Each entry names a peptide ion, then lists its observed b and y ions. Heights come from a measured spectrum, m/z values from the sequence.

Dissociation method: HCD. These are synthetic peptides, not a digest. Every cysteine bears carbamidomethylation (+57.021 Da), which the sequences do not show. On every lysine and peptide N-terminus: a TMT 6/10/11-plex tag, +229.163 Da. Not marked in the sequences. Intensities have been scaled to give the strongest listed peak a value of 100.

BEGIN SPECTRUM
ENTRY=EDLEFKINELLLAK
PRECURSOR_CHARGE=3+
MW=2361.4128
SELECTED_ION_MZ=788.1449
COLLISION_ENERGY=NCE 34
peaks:
359.213: 17 "b1" | 376.276: 55 "y1" | 447.313: 81 "y2" | 474.240: 63 "b2" | 560.397: 69 "y3" | 587.324: 8 "b3" | 610.850: 60 "b6++" | 667.392: 50 "b7++"
673.481: 54 "y4" | 716.366: 23 "b4" | 724.414: 40 "b8++" | 750.500: 14 "y9++" | 786.565: 39 "y5" | 824.034: 36 "y10++" | 845.477: 100 "b10++" | 863.435: 8 "b5"
888.555: 13 "y11++" | 902.019: 88 "b11++" | 915.608: 14 "y6" | 945.097: 47 "y12++" | 958.561: 52 "b12++" | 994.079: 25 "b13++" | 1002.611: 16 "y13++" | 1029.651: 20 "y7"
1142.735: 8 "y8"
END SPECTRUM

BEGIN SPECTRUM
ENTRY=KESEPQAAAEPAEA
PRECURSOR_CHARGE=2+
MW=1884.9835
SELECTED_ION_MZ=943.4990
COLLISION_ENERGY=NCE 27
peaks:
219.098: 3 "y2" | 290.135: 2 "y3" | 387.187: 53 "y4" | 516.230: 5 "y5" | 587.267: 1 "y6" | 587.428: 2 "b1" | 614.851: 9 "b7++" | 650.369: 16 "b8++"
658.304: 1 "y7" | 685.888: 22 "b9++" | 716.471: 2 "b2" | 750.409: 100 "b10++" | 798.935: 7 "b11++" | 834.454: 14 "b12++" | 898.975: 21 "b13++" | 932.545: 12 "b4"
954.453: 4 "y10" | 1157.657: 3 "b6" | 1228.694: 4 "b7" | 1299.731: 6 "b8" | 1370.768: 6 "b9" | 1499.811: 19 "b10"
END SPECTRUM

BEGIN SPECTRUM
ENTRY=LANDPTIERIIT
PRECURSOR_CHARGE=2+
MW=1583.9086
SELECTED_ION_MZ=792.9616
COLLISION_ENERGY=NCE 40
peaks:
233.150: 2 "y2" | 343.254: 34 "b1" | 414.291: 17 "b2" | 502.335: 13 "y4" | 528.334: 14 "b3" | 620.348: 16 "b9++" | 631.377: 3 "y5" | 643.361: 100 "b4"
676.890: 6 "b10++" | 733.432: 4 "b11++" | 740.414: 2 "b5" | 744.461: 2 "y6" | 841.462: 24 "b6" | 845.509: 1 "y7" | 942.562: 88 "y8" | 954.546: 5 "b7"
1057.589: 2 "y9" | 1083.588: 4 "b8" | 1171.632: 2 "y10" | 1242.669: 5 "y11"
END SPECTRUM

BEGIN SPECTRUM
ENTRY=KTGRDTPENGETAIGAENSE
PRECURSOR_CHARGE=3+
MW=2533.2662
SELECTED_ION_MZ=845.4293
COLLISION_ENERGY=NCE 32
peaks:
148.060: 8 "y1" | 235.092: 24 "y2" | 349.135: 12 "y3" | 478.178: 3 "y4" | 508.816: 17 "b5++" | 549.215: 2 "y5" | 559.340: 4 "b6++" | 587.428: 2 "b1"
606.237: 5 "y6" | 672.388: 9 "b8++" | 719.321: 5 "y7" | 757.920: 3 "b10++" | 822.441: 25 "b11++" | 872.965: 33 "b12++" | 908.484: 100 "b13++" | 965.026: 66 "b14++"
993.536: 39 "b15++" | 1016.625: 6 "b5" | 1029.055: 35 "b16++" | 1093.576: 36 "b17++" | 1117.673: 1 "b6" | 1150.598: 16 "b18++"
END SPECTRUM

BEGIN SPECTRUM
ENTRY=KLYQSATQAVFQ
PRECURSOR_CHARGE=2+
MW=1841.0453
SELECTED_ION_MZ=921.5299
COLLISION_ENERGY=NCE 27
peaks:
147.076: 6 "y1" | 294.145: 17 "y2" | 393.213: 2 "y3" | 464.250: 2 "y4" | 575.355: 2 "b6++" | 587.428: 2 "b1" | 592.309: 1 "y5" | 625.879: 4 "b7++"
689.908: 22 "b8++" | 700.512: 1 "b2" | 725.427: 86 "b9++" | 774.961: 100 "b10++" | 848.495: 32 "b11++" | 863.576: 1 "b3" | 991.634: 2 "b4" | 1078.666: 1 "b5"
1149.703: 2 "b6" | 1250.751: 3 "b7" | 1378.809: 3 "b8" | 1449.847: 3 "b9" | 1548.915: 4 "b10"
END SPECTRUM

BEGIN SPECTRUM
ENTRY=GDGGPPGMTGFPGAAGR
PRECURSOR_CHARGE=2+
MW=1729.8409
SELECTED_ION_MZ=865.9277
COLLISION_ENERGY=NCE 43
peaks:
175.119: 43 "y1" | 232.140: 10 "y2" | 287.192: 18 "b1" | 303.178: 10 "y3" | 374.215: 9 "y4" | 402.219: 88 "b2" | 431.236: 15 "y5" | 459.240: 40 "b3"
516.262: 100 "b4" | 528.289: 61 "y6" | 608.301: 6 "y13++" | 613.314: 32 "b5" | 675.357: 10 "y7" | 710.367: 3 "b6" | 732.379: 20 "y8" | 767.389: 45 "b7"
833.426: 14 "y9" | 898.429: 18 "b8" | 964.467: 7 "y10" | 999.477: 8 "b9" | 1021.488: 10 "y11" | 1056.498: 18 "b10" | 1118.541: 23 "y12" | 1203.567: 8 "b11"
1215.594: 17 "y13" | 1272.615: 7 "y14" | 1329.637: 52 "y15"
END SPECTRUM

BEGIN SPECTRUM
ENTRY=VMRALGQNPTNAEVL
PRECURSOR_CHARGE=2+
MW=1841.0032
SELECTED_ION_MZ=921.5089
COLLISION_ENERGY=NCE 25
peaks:
231.170: 5 "y2" | 329.239: 5 "b1" | 460.279: 1 "b2" | 550.316: 5 "b8++" | 598.842: 2 "b9++" | 616.380: 2 "b3" | 649.366: 7 "b10++" | 706.388: 20 "b11++"
741.906: 24 "b12++" | 743.393: 7 "y7" | 800.501: 6 "b5" | 806.427: 100 "b13++" | 855.962: 79 "b14++" | 857.523: 4 "b6" | 985.581: 7 "b7" | 1042.516: 1 "y10"
1099.624: 14 "b8" | 1297.725: 2 "b10" | 1411.768: 2 "b11" | 1513.779: 1 "y14" | 1611.847: 2 "b13"
END SPECTRUM

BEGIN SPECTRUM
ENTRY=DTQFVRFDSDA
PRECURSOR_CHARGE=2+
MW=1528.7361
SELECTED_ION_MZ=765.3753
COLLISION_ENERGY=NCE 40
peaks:
205.082: 11 "y2" | 292.114: 3 "y3" | 345.197: 67 "b1" | 446.245: 25 "b2" | 488.774: 17 "b6++" | 554.209: 3 "y5" | 574.303: 100 "b3" | 619.822: 37 "b8++"
663.338: 6 "b9++" | 710.310: 5 "y6" | 720.852: 16 "b10++" | 721.372: 94 "b4" | 809.379: 4 "y7" | 820.440: 22 "b5" | 956.447: 5 "y8" | 1084.506: 8 "y9"
1185.553: 17 "y10"
END SPECTRUM

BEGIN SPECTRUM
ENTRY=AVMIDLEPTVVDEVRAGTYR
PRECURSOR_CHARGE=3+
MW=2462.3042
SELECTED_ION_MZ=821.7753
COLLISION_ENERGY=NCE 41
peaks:
175.119: 51 "y1" | 301.207: 76 "b1" | 338.182: 10 "y2" | 400.276: 65 "b2" | 411.733: 22 "y7++" | 476.254: 23 "y8++" | 496.251: 10 "y4" | 531.316: 54 "b3"
567.289: 21 "y5" | 644.400: 22 "b4" | 723.390: 5 "y6" | 731.886: 15 "y13++" | 759.427: 100 "b5" | 796.407: 8 "y14++" | 822.458: 39 "y7" | 852.949: 10 "y15++"
872.511: 19 "b6" | 910.463: 5 "y16++" | 951.501: 8 "y8" | 1001.554: 19 "b7"
END SPECTRUM

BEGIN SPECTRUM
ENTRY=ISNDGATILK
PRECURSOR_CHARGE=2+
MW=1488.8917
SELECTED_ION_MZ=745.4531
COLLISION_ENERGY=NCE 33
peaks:
343.254: 34 "b1" | 376.276: 36 "y1" | 430.286: 11 "b2" | 489.360: 22 "y2" | 544.329: 12 "b3" | 602.444: 7 "y3" | 659.356: 100 "b4" | 703.492: 7 "y4"
716.378: 3 "b5" | 774.529: 4 "y5" | 787.415: 4 "b6" | 831.550: 79 "y6" | 888.462: 5 "b7" | 946.577: 10 "y7" | 1001.547: 6 "b8" | 1060.620: 5 "y8"
1114.631: 6 "b9" | 1147.652: 18 "y9"
END SPECTRUM

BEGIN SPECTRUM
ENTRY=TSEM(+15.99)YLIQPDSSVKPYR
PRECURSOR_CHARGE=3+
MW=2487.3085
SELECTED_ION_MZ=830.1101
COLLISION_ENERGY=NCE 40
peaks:
175.119: 37 "y1" | 331.218: 31 "b1" | 338.182: 2 "y2" | 396.750: 5 "y4++" | 435.235: 45 "y3" | 446.284: 2 "y5++" | 489.800: 6 "y6++" | 533.316: 66 "y7++"
547.292: 100 "b3" | 590.830: 2 "y8++" | 639.356: 31 "y9++" | 694.328: 71 "b4" | 703.385: 5 "y10++" | 759.927: 2 "y11++" | 816.470: 3 "y12++" | 857.391: 40 "b5"
891.561: 6 "y5" | 970.475: 14 "b6" | 978.593: 5 "y6" | 1065.625: 34 "y7" | 1083.559: 3 "b7" | 1180.652: 6 "y8" | 1277.705: 39 "y9" | 1405.764: 6 "y10"
1518.848: 2 "y11"
END SPECTRUM

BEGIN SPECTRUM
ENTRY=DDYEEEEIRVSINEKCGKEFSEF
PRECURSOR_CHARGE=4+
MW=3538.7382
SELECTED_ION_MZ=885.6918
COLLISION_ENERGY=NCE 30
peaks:
345.197: 20 "b1" | 460.224: 33 "b2" | 623.287: 7 "b3" | 704.825: 13 "b9++" | 752.330: 20 "b4" | 770.062: 7 "b15+++" | 795.424: 20 "y9++" | 801.103: 100 "y16+++"
823.405: 7 "b16+++" | 844.117: 20 "y17+++" | 859.945: 7 "y10++" | 887.132: 40 "y18+++" | 916.966: 13 "y11++" | 930.146: 13 "y19+++" | 973.508: 7 "y12++" | 975.960: 7 "b14++"
1010.415: 13 "b6" | 1017.024: 13 "y13++" | 1027.514: 27 "y21+++" | 1065.857: 7 "y22+++" | 1066.559: 20 "y14++" | 1139.458: 33 "b7"
END SPECTRUM

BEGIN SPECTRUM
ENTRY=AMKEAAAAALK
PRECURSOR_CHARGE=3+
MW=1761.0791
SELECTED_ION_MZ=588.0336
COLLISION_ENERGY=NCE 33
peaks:
301.207: 11 "b1" | 376.276: 63 "y1" | 395.257: 6 "b3++" | 432.248: 6 "b2" | 459.778: 43 "b4++" | 489.360: 56 "y2" | 495.296: 61 "b5++" | 530.815: 60 "b6++"
560.397: 52 "y3" | 566.333: 100 "b7++" | 601.852: 87 "b8++" | 631.434: 48 "y4" | 637.371: 90 "b9++" | 665.927: 12 "y9++" | 693.913: 29 "b10++" | 702.471: 43 "y5"
731.447: 29 "y10++" | 773.508: 19 "y6" | 844.545: 12 "y7" | 973.588: 6 "y8"
END SPECTRUM

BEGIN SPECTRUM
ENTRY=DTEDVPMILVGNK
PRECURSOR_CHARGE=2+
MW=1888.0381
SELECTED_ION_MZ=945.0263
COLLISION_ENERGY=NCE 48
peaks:
345.197: 33 "b1" | 376.276: 12 "y1" | 446.245: 10 "b2" | 490.319: 5 "y2" | 547.340: 11 "y3" | 575.287: 17 "b3" | 646.409: 5 "y4" | 690.314: 100 "b4"
759.493: 3 "y5" | 789.383: 15 "b5" | 886.436: 6 "b6" | 1017.476: 4 "b7"
END SPECTRUM